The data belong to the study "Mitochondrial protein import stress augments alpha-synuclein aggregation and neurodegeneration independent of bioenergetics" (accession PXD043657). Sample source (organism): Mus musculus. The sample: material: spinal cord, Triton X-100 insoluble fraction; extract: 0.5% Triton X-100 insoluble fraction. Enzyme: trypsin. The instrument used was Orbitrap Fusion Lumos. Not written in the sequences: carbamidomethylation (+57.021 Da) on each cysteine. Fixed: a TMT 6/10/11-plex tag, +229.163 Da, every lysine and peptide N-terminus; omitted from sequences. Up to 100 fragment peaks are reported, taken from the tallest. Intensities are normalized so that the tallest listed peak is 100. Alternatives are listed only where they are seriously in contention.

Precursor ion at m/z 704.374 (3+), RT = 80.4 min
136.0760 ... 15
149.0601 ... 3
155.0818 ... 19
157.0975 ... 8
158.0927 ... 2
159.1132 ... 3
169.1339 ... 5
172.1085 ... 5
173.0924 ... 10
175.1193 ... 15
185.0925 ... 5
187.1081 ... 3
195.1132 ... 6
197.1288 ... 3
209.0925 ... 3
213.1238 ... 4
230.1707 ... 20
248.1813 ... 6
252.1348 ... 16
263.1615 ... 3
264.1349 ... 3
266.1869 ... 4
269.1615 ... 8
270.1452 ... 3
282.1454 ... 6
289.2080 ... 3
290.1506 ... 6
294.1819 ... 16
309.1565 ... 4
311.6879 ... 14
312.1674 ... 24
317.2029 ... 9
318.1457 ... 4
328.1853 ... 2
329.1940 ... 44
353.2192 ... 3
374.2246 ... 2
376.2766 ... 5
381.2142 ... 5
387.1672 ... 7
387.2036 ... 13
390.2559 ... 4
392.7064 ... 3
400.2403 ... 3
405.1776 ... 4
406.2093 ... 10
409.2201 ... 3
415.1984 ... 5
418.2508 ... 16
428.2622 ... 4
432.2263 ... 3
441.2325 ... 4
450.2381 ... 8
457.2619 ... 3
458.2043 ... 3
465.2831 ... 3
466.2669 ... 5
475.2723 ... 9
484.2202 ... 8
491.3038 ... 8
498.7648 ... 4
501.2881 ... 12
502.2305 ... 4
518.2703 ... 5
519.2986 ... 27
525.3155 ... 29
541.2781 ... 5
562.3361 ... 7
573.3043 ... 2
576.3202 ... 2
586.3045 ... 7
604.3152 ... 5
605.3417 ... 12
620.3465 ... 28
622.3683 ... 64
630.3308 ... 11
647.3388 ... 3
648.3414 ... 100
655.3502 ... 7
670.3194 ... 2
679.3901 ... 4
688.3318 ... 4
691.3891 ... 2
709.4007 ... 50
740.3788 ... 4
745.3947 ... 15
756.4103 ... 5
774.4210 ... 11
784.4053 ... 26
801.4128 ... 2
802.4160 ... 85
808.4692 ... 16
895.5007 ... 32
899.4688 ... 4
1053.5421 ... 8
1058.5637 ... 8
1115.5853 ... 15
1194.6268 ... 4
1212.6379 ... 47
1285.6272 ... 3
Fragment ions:
| m/z | ion |
|---|---|
| 175.1193 | y1 |
| 329.1940 | y3 |
| 428.2622 | y4 |
| 525.3155 | y5 |
| 263.1615 | y5^2+ |
| 622.3683 | y6 |
| 311.6879 | y6^2+ |
| 709.4007 | y7 |
| 808.4692 | y8 |
| 895.5007 | y9 |
| 1058.5637 | y10 |
| 1115.5853 | y11 |
| 1212.6379 | y12 |
| 655.3502 | y13^2+ |
| 317.2029 | b1 |
| 418.2508 | b2 |
| 519.2986 | b3 |
| 648.3414 | b4 |
| 745.3947 | b5 |
| 802.4160 | b6 |
| 899.4688 | b7 |
| 1053.5421 | b9 |
| 158.0927 | y1-NH3 |
| 312.1674 | y3-NH3 |
| 605.3417 | y6-NH3 |
| 691.3891 | y7-H2O |
| 1194.6268 | y12-H2O |
| 400.2403 | b2-H2O |
| 501.2881 | b3-H2O |
| 630.3308 | b4-H2O |
| 784.4053 | b6-H2O |
| 1285.6272 | b11-H2O |
| 289.2080 | a1 |
| 390.2559 | a2 |
| 491.3038 | a3 |
| 620.3465 | a4 |
| 774.4210 | a6 |
| 155.0818 | internal-PG |
| 157.0975 | internal-SP-CO |
| 159.1132 | internal-SV-CO |
| 169.1339 | internal-PV-CO |
| 185.0925 | internal-SP |
| 187.1081 | internal-SV |
| 195.1132 | internal-PP |
| 197.1288 | internal-PV |
| 252.1348 | internal-PGP |
| 264.1349 | internal-SPP-H2O |
| 282.1454 | internal-SPP |
| 294.1819 | internal-PPV |
| 309.1565 | internal-GPPG |
| 318.1457 | internal-PGY |
| 381.2142 | internal-VSPP |
| 405.1776 | internal-PGYS |
| 406.2093 | internal-PGPPG |
| 415.1984 | internal-PPGY |
| 502.2305 | internal-PPGYS |
| 136.0760 | immonium Y |
| 230.1707 | intact tag |
Peptide matches: {"STTEPGPPGYSVSPPVPGR": "firm"}
Mods: only the fixed ones
Molecular formula: C91[13C]4H148N23[15N]O30
Calculated mass: 2110.0898 Da
Intensity explained: 82%
Cleavages seen: 17 of 18
Neutral mass: 2110.100 Da
Stretches of unproven order: P17-G18